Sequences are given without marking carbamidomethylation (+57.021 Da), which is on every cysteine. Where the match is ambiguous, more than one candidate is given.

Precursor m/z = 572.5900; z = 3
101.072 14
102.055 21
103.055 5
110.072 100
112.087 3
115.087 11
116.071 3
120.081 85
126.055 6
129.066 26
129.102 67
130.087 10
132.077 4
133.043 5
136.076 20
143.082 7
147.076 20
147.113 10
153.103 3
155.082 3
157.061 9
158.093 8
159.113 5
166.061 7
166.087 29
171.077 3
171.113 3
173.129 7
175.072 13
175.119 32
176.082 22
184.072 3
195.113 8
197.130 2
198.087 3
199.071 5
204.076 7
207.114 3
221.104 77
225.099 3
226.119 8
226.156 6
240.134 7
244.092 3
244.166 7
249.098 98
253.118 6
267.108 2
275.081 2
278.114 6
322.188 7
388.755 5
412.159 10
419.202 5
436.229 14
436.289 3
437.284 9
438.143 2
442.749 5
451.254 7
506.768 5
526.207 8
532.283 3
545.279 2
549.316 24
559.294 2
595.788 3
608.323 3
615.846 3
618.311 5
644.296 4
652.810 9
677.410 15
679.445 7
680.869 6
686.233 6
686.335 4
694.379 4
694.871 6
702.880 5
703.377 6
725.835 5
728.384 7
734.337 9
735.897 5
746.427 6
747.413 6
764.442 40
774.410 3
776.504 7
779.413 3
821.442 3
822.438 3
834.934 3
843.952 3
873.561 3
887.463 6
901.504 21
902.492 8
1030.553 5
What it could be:
#1 [Gln->pyro-Glu]-QHYNCEHSKINFR - 0.90
PTMs: cyclisation to pyroglutamate on the N-terminus | Precursor error: -8.9 ppm | Matched intensity: 60% | Bond coverage: 11 of 12 | Protein: Serpin H1 (SERPINH1, P50454) | Organism: Homo sapiens | Neutral mass: 1714.748 Da | Residues the ladder does not order: Q1-H2
Peaks accounted for: 175.12: y_1, 322.19: y_2, 436.23: y_3, 549.32: y_4, 677.41: y_5, 764.44: y_6, 901.50: y_7, 451.25: y_7++, 1030.55: y_8, 595.79: y_9++, 652.81: y_10++, 734.34: y_11++, 249.10: b_2, 412.16: b_3, 526.21: b_4, 686.23: b_5, 158.09: y_1-NH3, 419.20: y_3-NH3, 532.28: y_4-NH3, 746.43: y_6-H2O, 747.41: y_6-NH3, 442.75: y_7-NH3++, 506.77: y_8-H2O++, 644.30: y_10-NH3++, 725.84: y_11-NH3++, 221.10: a_2, 225.10: int HS, 267.11: int EH, 275.08: int NC, 278.11: int YN, 438.14: int YNC, 101.07: immonium Q, 102.06: immonium E, 110.07: immonium H, 112.09: immonium R-NH3, 120.08: immonium F, 133.04: immonium C(cam), 136.08: immonium Y

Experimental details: Sample origin: Homo sapiens. Sample conditions: material: fibroblast cells; treatment: interleukin 1-beta; extract: nuclear protein fraction; method: data-dependent LC-MS/MS, Q Exactive, label-free. Cleaved with trypsin. MS/MS fragmentation: HCD.